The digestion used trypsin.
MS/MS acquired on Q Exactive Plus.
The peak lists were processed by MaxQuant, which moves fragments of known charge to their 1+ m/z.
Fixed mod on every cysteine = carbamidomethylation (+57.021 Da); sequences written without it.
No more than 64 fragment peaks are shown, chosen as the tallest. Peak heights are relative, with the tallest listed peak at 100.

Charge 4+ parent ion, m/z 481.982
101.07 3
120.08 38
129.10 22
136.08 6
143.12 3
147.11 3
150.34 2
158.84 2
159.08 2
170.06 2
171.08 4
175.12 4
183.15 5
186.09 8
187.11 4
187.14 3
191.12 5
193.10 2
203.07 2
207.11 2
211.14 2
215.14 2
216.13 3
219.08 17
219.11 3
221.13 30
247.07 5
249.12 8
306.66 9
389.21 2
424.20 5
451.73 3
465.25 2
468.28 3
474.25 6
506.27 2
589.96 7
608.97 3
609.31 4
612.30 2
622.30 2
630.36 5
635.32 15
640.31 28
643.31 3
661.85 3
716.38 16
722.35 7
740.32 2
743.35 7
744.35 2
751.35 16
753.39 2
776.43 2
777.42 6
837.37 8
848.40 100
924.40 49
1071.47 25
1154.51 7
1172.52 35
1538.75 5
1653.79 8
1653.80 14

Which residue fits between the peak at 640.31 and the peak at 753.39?
The difference is 113.08, which corresponds to leucine or isoleucine (L/I), residue mass 113.08.

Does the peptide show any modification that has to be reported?
No, there is none to report.

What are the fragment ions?
| m/z | ion |
|---|---|
| 147.11 | y1 |
| 506.27 | y4 |
| 722.35 | y6 |
| 837.37 | y7 |
| 924.40 | y8 |
| 1071.47 | y9 |
| 1172.52 | y10 |
| 643.31 | y11^2 |
| 216.13 | b2 |
| 640.31 | b6 |
| 753.39 | b7 |
| 129.10 | y1-H2O |
| 1154.51 | y10-H2O |
| 622.30 | b6-H2O |
| 120.08 | Imm-F |
| 136.08 | Imm-Y |

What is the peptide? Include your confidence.
SKGYGFITFSDSECAKK (confidence 0.99)

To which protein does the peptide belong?
RNA-binding protein 39 (RBM39, Q14498), residues 290 to 306.

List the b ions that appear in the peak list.
b2, b6 and b7.

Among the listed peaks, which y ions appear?
y1, y4, y6, y7, y8, y9, y10 and y11.